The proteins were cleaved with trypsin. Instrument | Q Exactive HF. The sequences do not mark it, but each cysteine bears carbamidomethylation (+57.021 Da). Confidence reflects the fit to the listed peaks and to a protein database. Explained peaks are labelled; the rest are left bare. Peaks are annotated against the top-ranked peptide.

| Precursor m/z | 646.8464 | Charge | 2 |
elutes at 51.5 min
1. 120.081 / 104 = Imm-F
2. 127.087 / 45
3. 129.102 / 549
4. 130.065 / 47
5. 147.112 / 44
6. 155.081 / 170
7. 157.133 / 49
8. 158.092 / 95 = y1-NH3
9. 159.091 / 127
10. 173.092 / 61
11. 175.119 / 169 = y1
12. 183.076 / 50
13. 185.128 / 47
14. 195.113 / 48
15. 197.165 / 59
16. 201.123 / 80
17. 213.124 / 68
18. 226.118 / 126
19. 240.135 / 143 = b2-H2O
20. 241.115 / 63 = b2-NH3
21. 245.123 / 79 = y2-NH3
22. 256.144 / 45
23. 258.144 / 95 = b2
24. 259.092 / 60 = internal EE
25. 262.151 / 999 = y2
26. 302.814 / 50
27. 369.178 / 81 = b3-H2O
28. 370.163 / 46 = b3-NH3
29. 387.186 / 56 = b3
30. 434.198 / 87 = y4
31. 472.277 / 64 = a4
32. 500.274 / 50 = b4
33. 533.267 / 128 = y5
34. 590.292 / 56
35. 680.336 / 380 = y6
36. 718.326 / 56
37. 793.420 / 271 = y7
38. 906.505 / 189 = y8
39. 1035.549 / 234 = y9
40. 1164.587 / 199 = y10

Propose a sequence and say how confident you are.
KEELLFVGDSR [firm]

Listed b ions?
b2, b3 and b4.

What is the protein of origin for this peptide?
Phosphoglycolate phosphatase (gph, B4F0B5, Proteus mirabilis), residues 170 to 180.